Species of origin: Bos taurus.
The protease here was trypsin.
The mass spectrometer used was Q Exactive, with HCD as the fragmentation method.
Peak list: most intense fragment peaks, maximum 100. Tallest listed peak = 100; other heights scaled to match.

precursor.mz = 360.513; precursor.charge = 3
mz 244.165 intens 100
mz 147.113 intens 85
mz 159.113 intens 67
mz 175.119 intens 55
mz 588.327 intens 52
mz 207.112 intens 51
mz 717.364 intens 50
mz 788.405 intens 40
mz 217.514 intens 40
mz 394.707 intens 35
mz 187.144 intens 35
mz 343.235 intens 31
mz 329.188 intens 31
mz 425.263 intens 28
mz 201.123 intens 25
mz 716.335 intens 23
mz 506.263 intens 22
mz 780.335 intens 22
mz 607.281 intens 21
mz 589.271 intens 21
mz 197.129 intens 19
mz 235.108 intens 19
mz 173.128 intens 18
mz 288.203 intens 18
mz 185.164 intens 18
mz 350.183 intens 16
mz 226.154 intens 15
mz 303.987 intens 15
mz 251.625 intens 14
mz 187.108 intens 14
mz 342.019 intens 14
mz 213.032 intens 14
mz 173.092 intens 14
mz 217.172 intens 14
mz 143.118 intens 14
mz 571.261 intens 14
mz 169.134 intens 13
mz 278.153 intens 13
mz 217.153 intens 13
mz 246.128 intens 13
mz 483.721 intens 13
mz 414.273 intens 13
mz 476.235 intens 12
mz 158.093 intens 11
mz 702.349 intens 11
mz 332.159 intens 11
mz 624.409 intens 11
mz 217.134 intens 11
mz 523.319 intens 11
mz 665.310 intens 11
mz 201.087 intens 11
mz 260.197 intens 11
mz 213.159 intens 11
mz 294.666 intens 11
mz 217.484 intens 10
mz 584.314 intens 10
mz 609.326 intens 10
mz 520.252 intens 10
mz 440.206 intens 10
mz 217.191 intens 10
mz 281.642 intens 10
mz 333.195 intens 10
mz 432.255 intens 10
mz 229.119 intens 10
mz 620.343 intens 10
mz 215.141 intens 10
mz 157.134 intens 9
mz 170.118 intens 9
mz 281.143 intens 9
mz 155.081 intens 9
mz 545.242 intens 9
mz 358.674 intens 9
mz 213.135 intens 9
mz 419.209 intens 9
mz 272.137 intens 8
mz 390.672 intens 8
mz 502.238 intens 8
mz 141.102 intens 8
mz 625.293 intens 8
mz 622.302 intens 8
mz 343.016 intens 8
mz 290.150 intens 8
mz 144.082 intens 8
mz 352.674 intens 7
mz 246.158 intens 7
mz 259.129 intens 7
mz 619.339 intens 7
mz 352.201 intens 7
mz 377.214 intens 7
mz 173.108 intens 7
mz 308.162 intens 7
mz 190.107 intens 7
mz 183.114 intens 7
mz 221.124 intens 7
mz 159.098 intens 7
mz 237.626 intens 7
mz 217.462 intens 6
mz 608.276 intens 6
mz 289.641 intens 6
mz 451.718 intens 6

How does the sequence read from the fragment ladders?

The precursor, m/z 360.513 with charge state 3+, has neutral mass 1078.517 Da.

From a start of water plus a proton (19.018), the y ions read from the C-terminal end:
y1 175.119: +156.101 = R
y2 288.203: +113.084 = L/I
y3 425.263: +137.060 = H
y4 588.327: +163.064 = Y
y5 717.364: +129.037 = E
y6 788.405: +71.041 = A
Last y ion to whole peptide (MH+): 291.12 = a mass that would fit Q + Y

The steps fix (291.12 Da)AEYHLR, where a mass stands for residues that they leave open. L is written for L/I.

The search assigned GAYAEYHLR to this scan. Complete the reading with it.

291.12: GAY, 291.122 by calculation
Peptide mass: 1078.520 Da (calculated).

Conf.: 99%
Marked peaks: y1-NH3 = 158.09, y1 = 175.12, y3++ = 213.14, y2 = 288.20, y4++ = 294.67, y5-H2O++ = 350.18, y6++ = 394.71, y3 = 425.26, y7++ = 476.24, y4 = 588.33, y5 = 717.36, y6 = 788.41